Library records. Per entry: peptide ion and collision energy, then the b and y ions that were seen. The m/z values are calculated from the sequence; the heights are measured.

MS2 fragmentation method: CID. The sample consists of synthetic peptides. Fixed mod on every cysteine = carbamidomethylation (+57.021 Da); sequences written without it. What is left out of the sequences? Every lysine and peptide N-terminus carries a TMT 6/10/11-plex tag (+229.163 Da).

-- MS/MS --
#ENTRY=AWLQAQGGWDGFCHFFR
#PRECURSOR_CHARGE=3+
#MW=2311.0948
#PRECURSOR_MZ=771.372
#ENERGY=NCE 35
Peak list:
728.429   1000 "b_4"
600.371   854 "b_3"
970.435   792 "y_7"
485.721   708 "y_7²⁺"
1085.462   667 "y_8"
1385.584   667 "y_11"
927.525   646 "b_6"
1041.568   604 "b_8"
606.315   521 "y_4"
799.466   521 "b_5"
1069.499   458 "b_16²⁺"
757.325   438 "y_12²⁺"
487.287   417 "b_2"
636.274   396 "y_9²⁺"
469.256   375 "y_3"
664.785   354 "y_10²⁺"
693.296   354 "y_11²⁺"
984.546   354 "b_7"
913.414   312 "y_6"
1342.674   292 "b_10"
922.430   271 "b_14²⁺"
543.235   250 "y_8²⁺"
995.965   250 "b_15²⁺"
322.187   188 "y_2"
383.676   167 "y_5²⁺"
856.873   167 "y_14²⁺"
301.207   146 "b_1"
1328.563   125 "y_10"
457.211   104 "y_6²⁺"
792.844   104 "y_13²⁺"
1006.455   104 "y_16²⁺"
1271.542   104 "y_9"
1227.647   83 "b_9"
303.661   62 "y_4²⁺"
766.345   42 "y_5"
1399.696   42 "b_11"
1546.764   42 "b_12"
1584.680   42 "y_13"
1513.643   21 "y_12"
1706.795   21 "b_13"

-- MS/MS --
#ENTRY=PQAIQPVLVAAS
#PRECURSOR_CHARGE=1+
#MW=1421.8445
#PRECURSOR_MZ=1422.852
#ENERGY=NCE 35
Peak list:
767.461   1000 "b_5"
1175.735   830 "b_9"
1076.667   550 "b_8"
1317.809   540 "b_11"
1246.772   510 "b_10"
639.403   330 "b_4"
963.582   330 "b_7"
526.319   200 "b_3"
455.282   100 "b_2"
656.398   70 "y_7"
864.514   50 "b_6"

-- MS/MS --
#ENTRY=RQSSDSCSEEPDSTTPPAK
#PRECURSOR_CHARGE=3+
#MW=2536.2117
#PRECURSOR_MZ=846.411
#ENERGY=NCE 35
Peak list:
641.418   1000 "y_4"
804.344   800 "b_12²⁺"
948.908   660 "b_15²⁺"
698.304   510 "b_10²⁺"
930.546   280 "y_7"
402.214   180 "b_5²⁺"
544.366   170 "y_3"
633.783   150 "b_9²⁺"
1142.625   150 "y_9"
321.213   140 "y_4²⁺"
742.466   140 "y_5"
898.384   130 "b_14²⁺"
803.421   120 "b_5"
1395.601   100 "b_10"
376.276   70 "y_1"
447.313   50 "y_2"
571.816   40 "y_9²⁺"
746.830   40 "b_11²⁺"
1266.558   40 "b_9"
1734.805   40 "y_14"
1896.808   40 "b_15"
824.390   30 "y_13²⁺"
272.686   20 "y_3²⁺"
465.777   20 "y_7²⁺"
569.261   20 "b_8²⁺"
867.906   20 "y_14²⁺"
890.453   20 "b_6"
997.434   20 "b_16²⁺"
1045.573   20 "y_8"
1081.479   20 "b_18²⁺"
1271.668   20 "y_10"
344.701   10 "b_4²⁺"
371.737   10 "y_5²⁺"
386.271   10 "b_1"
925.420   10 "y_15²⁺"
1076.481   10 "y_18²⁺"
1607.681   10 "b_12"

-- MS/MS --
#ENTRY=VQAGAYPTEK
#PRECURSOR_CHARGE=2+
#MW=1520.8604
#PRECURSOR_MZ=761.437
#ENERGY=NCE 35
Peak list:
703.419   1000 "y_4"
819.456   680 "b_6"
656.393   410 "b_5"
376.276   360 "y_1"
866.482   340 "y_5"
457.297   330 "b_2"
329.239   270 "b_1"
1065.578   270 "y_8"
994.541   260 "y_7"
1193.636   260 "y_9"
528.334   230 "b_3"
1146.599   200 "b_9"
585.356   150 "b_4"
505.318   120 "y_2"
937.519   90 "y_6"
606.366   50 "y_3"
597.322   30 "y_9²⁺"
1017.557   20 "b_8"

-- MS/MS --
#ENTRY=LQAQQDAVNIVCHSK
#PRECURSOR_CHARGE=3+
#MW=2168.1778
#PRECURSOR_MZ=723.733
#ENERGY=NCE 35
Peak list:
760.397   1000 "y_4"
600.367   828 "y_3"
463.308   757 "y_2"
670.409   700 "b_4"
913.494   685 "b_6"
859.466   643 "y_5"
628.853   614 "y_9²⁺"
542.350   514 "b_3"
984.531   443 "b_7"
376.276   429 "y_1"
543.800   386 "y_7²⁺"
897.462   371 "b_14²⁺"
1083.600   314 "b_8"
853.946   271 "b_13²⁺"
1086.593   271 "y_7"
430.237   229 "y_5²⁺"
1197.642   214 "b_9"
798.467   200 "b_5"
486.779   186 "y_6²⁺"
471.313   171 "b_2"
849.943   143 "y_13²⁺"
972.550   143 "y_6"
1310.727   143 "b_10"
380.702   129 "y_4²⁺"
686.366   114 "y_10²⁺"
300.687   100 "y_3²⁺"
593.334   100 "y_8²⁺"
1409.795   100 "b_11"
343.254   86 "b_1"
1185.661   86 "y_8"
1569.826   86 "b_12"
814.425   57 "y_12²⁺"
750.396   43 "y_11²⁺"
1256.698   14 "y_9"

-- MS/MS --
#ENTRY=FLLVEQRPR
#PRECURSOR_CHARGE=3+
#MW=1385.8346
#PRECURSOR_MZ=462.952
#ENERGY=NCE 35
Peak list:
278.669   1000 "y_4²⁺"
603.407   420 "b_3"
831.518   400 "b_5"
272.172   210 "y_2"
490.323   210 "b_2"
558.342   200 "b_7²⁺"
702.475   170 "b_4"
606.869   80 "b_8²⁺"
175.119   70 "y_1"
377.239   60 "b_1"
505.809   60 "y_8²⁺"
556.331   60 "y_4"
685.374   60 "y_5"
449.267   40 "y_7²⁺"
343.191   30 "y_5²⁺"
392.725   30 "y_6²⁺"
428.273   30 "y_3"
784.442   10 "y_6"
959.576   10 "b_6"

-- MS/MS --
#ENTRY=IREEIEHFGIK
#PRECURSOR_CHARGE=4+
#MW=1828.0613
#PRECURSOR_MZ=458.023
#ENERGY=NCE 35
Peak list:
568.817   1000 "b_7²⁺"
447.577   540 "b_9³⁺"
546.381   440 "y_3"
376.276   420 "y_1"
379.547   240 "b_7³⁺"
500.287   240 "b_6²⁺"
489.360   200 "y_2"
428.570   190 "b_8³⁺"
347.228   170 "y_4²⁺"
670.862   150 "b_9²⁺"
485.272   80 "b_10³⁺"
693.450   40 "y_4"
245.184   20 "y_2²⁺"
415.758   20 "y_5²⁺"
444.245   20 "y_9³⁺"
536.821   20 "y_7²⁺"
642.351   20 "b_8²⁺"
314.703   10 "b_3²⁺"
480.279   10 "y_6²⁺"
999.567   10 "b_6"

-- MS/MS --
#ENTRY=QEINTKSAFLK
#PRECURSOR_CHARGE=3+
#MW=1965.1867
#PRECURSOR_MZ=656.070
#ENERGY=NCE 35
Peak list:
804.990   1000 "y_10²⁺"
586.856   971 "b_6²⁺"
630.372   914 "b_7²⁺"
795.966   829 "b_10²⁺"
740.469   800 "y_9²⁺"
794.497   743 "y_5"
739.424   686 "b_9²⁺"
636.428   600 "y_3"
376.276   571 "y_1"
665.890   543 "b_8²⁺"
487.271   486 "b_2"
489.360   486 "y_2"
626.905   486 "y_7²⁺"
683.927   486 "y_8²⁺"
358.229   286 "b_1"
600.355   286 "b_3"
707.465   286 "y_4"
576.381   229 "y_6²⁺"
714.398   171 "b_4"
815.446   86 "b_5"
1151.755   57 "y_6"
188.642   29 "y_1²⁺"

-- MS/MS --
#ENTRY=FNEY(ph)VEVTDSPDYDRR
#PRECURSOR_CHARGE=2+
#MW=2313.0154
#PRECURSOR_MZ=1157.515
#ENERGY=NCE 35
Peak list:
1406.608   1000 "b_9"
908.422   800 "y_7"
1091.465   510 "b_6"
724.337   200 "y_5"
609.310   170 "y_4"
1705.720   170 "b_12"
1124.497   150 "y_9"
1983.810   150 "b_14"
1493.640   140 "b_10"
1070.459   130 "b_15²⁺"
1190.533   130 "b_7"
620.324   100 "b_3"
1352.608   100 "y_11"
331.220   80 "y_2"
962.422   80 "b_5"
377.239   70 "b_1"
821.390   70 "y_6"
863.354   70 "b_4"
1223.565   70 "y_10"
1291.581   70 "b_8"
1868.783   70 "b_13"
491.282   60 "b_2"
912.378   50 "y_14²⁺"
1023.449   50 "y_8"
847.857   40 "y_13²⁺"
1694.706   40 "y_13"
1823.748   40 "y_14"
446.247   30 "y_3"
969.399   30 "y_15²⁺"
1451.676   30 "y_12"
612.286   20 "y_10²⁺"
726.342   20 "y_12²⁺"
676.807   10 "y_11²⁺"

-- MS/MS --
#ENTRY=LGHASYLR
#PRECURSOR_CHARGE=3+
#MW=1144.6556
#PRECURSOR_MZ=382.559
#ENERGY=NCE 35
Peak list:
269.653   1000 "y_4²⁺"
538.298   660 "y_4"
609.336   530 "y_5"
400.276   360 "b_2"
304.690   290 "b_4²⁺"
451.266   220 "y_3"
537.335   220 "b_3"
348.206   160 "b_5²⁺"
305.171   100 "y_5²⁺"
373.701   70 "y_6²⁺"
429.737   60 "b_6²⁺"
175.119   40 "y_1"
288.203   40 "y_2"
486.279   40 "b_7²⁺"
343.254   30 "b_1"
402.212   20 "y_7²⁺"

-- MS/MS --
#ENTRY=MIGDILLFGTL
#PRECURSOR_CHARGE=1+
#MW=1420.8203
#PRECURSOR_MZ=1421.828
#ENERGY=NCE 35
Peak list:
1290.733   1000 "b_10"
985.595   620 "b_7"
1132.664   580 "b_8"
872.511   510 "b_6"
646.343   400 "b_4"
759.427   260 "b_5"
1189.685   190 "b_9"
474.295   30 "b_2"
531.316   20 "b_3"
1061.624   10 "y_10"

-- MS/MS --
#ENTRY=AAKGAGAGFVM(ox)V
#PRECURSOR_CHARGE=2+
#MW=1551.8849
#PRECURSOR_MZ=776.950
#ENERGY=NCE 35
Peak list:
644.893   1000 "b_10²⁺"
595.358   520 "b_9²⁺"
718.410   450 "b_11²⁺"
1189.709   70 "b_9"
985.620   60 "b_7"
1288.778   60 "b_10"
521.824   50 "b_8²⁺"
729.502   50 "b_3"
857.561   50 "b_5"
493.313   40 "b_7²⁺"
457.795   30 "b_6²⁺"
696.339   30 "y_7"
914.582   30 "b_6"
1042.641   30 "b_8"
265.122   20 "y_2"
301.207   20 "b_1"
364.190   20 "y_3"
1252.692   20 "y_11"
372.244   10 "b_2"
786.524   10 "b_4"
824.397   10 "y_9"
1181.655   10 "y_10"